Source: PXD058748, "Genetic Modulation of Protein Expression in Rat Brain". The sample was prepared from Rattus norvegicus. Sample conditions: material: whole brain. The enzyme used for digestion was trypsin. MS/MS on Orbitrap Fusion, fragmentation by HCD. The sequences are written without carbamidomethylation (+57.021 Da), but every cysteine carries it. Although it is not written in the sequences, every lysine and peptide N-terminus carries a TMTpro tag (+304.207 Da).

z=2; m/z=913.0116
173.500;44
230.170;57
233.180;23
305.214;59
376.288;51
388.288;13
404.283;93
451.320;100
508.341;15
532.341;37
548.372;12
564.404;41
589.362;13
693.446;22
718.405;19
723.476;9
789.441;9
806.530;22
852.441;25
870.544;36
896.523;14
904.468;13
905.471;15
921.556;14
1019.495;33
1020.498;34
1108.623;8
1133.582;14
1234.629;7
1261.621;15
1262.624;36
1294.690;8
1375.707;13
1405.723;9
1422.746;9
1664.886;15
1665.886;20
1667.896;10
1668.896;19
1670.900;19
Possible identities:
* VQGEADDLEIK (confidence 0.99)
PTMs: only the fixed ones; Molecular formula: C67[13C]14H135N15[15N]4O27; Matched intensity: 58%; Backbone bonds with an ion: 10 of 10; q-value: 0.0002; Protein match: A-kinase anchor protein 5 (Akap5, P24587); Order taken from the database: none
Peak identities: [(305.214, "intact tag"), (376.288, "a1"), (404.283, "b1"), (451.320, "y1"), (532.341, "b2"), (564.404, "y2"), (589.362, "b3"), (693.446, "y3"), (718.405, "b4"), (789.441, "b5"), (806.530, "y4"), (904.468, "b6"), (905.471, "b6 isotope"), (921.556, "y5"), (1019.495, "b7"), (1020.498, "b7 isotope"), (1261.621, "b9")]